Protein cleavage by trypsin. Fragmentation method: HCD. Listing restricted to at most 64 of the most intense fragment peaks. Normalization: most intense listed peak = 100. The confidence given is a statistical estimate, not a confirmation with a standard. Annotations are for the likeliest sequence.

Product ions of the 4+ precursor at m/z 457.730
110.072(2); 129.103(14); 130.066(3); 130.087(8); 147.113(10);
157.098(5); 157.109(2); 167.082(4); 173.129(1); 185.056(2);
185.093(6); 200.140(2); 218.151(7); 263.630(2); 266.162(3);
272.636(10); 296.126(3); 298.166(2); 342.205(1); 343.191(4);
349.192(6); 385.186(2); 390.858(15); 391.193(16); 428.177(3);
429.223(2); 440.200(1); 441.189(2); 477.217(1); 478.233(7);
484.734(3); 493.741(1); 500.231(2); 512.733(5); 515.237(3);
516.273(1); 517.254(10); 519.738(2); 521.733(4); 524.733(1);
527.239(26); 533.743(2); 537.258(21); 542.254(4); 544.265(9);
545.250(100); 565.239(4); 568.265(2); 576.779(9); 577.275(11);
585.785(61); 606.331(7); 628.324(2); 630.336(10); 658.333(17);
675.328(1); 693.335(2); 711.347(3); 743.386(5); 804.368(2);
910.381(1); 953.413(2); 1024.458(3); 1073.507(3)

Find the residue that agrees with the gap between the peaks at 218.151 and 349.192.
Peak-to-peak difference 131.041; matches methionine (M), residue mass 131.040.

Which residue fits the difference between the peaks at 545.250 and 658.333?
Between the peaks lies a gap of 113.083, matching leucine or isoleucine (L/I), for which the residue mass is 113.084.

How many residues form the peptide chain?
Number of residues: 15.

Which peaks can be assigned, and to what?
147.113 = y1+; 218.151 = y2+; 349.192 = y3+; 478.233 = y4+; 606.331 = y5+; 743.386 = y6+; 429.223 = y7++; 493.741 = y8++; 1073.507 = y9+; 537.258 = y9++; 585.785 = y10++; 390.858 = y10+++; 343.191 = b2+; 545.250 = b4+; 658.333 = b5+; 129.103 = y1-H2O+; 130.087 = y1-NH3+; 200.140 = y2-H2O+; 484.734 = y8-H2O++; 576.779 = y10-H2O++; 577.275 = y10-NH3++; 441.189 = b3-NH3+; 527.239 = b4-H2O+; 517.254 = a4+; 630.336 = a5+; 157.098 = int(PS-CO); 167.082 = int(PS-H2O); 185.093 = int(PS); 266.162 = int(HK); 428.177 = int(PSEN); 565.239 = int(PSENH); 693.335 = int(PSENHK); 110.072 = immonium H; 391.193 = y10+++ M+1

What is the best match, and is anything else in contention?
* RWN(deam)SLPSENHKEMAK	0.85

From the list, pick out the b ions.
b2, b4 and b5.

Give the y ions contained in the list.
y1, y2, y3, y4, y5, y6, y7, y8, y9 and y10.

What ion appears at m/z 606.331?
Ion y5+ is the peak at m/z 606.331: the last 5 residues (KEMAK), charge 1+.